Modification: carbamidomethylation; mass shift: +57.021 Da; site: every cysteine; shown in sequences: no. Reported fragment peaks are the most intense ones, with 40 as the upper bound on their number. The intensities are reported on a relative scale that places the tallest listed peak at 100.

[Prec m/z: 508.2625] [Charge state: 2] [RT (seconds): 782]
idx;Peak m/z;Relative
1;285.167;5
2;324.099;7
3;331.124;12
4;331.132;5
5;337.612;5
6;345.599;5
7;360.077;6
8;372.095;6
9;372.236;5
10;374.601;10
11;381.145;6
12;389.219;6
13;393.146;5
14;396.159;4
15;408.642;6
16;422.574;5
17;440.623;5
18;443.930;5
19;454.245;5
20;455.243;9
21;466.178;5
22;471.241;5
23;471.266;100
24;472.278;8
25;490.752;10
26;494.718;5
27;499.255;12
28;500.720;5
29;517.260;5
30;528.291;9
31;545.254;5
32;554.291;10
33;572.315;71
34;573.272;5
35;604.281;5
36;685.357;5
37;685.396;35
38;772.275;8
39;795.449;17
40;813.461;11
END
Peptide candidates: {"SDQLTPAQR": "99%"}
Mods: none
Molecular formula: C41H70N14O16
Mass error: +1.0 ppm
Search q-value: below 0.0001
From protein: histidine kinase (CCNA_03171, A0A0H3CCG2)
Protein positions: 492-500
Taxon: Caulobacter vibrioides
Observed mass: 1014.510 Da
Order not shown by the fragments: S1-D2, P6-R9
Annotation: 471.266 y4, 572.315 y5, 685.396 y6, 813.461 y7, 331.124 b3, 545.254 b5, 285.167 y2-H2O, 795.449 y7-H2O, 517.260 a5, 499.255 prec-H2O++

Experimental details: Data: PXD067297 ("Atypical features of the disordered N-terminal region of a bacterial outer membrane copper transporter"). Species: Caulobacter vibrioides NA1000. Sample conditions: strain: NA1000; medium: PYE. enzyme=trypsin. The mass spectrometer was timsTOF Pro.